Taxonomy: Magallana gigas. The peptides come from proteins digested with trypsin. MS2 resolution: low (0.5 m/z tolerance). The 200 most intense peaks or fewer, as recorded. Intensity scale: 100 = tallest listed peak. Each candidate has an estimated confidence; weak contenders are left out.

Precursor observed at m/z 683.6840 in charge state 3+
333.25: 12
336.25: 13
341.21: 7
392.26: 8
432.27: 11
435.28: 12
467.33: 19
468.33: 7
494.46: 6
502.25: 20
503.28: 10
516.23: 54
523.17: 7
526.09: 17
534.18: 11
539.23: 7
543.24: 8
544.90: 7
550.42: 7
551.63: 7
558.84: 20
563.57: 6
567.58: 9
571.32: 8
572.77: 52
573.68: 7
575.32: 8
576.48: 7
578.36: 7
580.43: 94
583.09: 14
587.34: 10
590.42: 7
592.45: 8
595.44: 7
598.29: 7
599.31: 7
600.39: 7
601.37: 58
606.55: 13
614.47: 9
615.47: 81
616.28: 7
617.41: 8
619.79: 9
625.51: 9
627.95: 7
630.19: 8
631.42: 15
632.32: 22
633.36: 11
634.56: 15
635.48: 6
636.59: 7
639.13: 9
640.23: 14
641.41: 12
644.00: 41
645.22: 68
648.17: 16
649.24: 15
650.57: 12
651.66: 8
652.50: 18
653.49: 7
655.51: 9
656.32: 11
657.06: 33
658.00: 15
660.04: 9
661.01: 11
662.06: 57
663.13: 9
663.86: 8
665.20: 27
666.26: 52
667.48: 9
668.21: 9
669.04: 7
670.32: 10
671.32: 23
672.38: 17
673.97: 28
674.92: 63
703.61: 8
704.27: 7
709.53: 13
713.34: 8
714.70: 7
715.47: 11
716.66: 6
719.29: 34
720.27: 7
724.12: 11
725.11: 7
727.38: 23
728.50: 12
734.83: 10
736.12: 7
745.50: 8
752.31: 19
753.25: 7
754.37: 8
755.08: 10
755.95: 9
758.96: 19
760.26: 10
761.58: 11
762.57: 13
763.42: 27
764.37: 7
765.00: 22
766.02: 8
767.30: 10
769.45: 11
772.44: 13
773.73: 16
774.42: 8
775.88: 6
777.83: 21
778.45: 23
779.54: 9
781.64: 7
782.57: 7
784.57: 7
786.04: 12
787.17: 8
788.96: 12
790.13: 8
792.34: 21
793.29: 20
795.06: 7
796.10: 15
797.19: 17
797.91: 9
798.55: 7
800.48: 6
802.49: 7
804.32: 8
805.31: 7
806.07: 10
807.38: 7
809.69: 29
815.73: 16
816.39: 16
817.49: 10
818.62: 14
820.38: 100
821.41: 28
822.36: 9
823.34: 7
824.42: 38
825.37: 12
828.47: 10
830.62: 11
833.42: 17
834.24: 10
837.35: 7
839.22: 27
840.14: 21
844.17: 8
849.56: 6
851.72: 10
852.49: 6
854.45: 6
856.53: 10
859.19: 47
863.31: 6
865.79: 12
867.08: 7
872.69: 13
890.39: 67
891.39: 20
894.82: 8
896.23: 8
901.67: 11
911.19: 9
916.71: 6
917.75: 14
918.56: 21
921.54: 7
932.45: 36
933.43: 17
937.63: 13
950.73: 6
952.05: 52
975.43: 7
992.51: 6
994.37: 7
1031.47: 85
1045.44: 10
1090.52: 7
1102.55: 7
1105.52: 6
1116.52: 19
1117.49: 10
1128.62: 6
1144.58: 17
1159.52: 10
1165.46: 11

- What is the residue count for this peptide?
  17 residues in total.

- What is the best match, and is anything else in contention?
  KVEQLEYPELGMEAVWK
Confidence: 99%

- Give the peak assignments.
  820.38 y7, 580.43 y10++, 615.47 b10++, 890.39 b7, 662.06 y11++, 952.05 b16++, 859.19 b15++, 644.00 b11++, 821.41 y7 isotope, 763.42 y6, 727.38 b6, 632.32 y5, 558.84 b9++, 891.39 b7 isotope, 1116.52 b9, 467.33 y8++ or b4-H2O, 333.25 y2, 728.50 b6 isotope, 633.36 y5 isotope, 432.27 y3, 1159.52 y10, 1117.49 b9 isotope, 598.29 b5, 764.37 y6 isotope

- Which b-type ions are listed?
  b5, b6, b7, b9, b10, b11, b15 and b16.

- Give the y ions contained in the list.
  y2, y3, y5, y6, y7, y10 and y11.